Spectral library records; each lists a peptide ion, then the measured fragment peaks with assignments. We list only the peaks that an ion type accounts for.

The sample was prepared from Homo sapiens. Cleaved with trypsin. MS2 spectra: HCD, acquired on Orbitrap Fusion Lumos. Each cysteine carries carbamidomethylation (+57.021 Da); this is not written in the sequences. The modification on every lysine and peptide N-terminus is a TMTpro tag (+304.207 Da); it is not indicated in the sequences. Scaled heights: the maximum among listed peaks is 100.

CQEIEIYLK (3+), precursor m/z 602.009
BEGIN PEAKS
[136.076,38] imm. Y
[215.139,4] int. EI-CO
[243.134,9] int. EI
[258.108,3] int. QE
[305.215,17] whole tag
[451.321,100] y1
[465.246,16] b1
[564.405,52] y2
[593.304,16] b2
[722.346,55] b3
[727.467,28] y3
[835.430,18] b4
[840.553,6] y4
[936.478,3] a5
[964.472,55] b5
[969.594,3] y5
[1077.554,12] b6
END PEAKS
Match probability: 0.99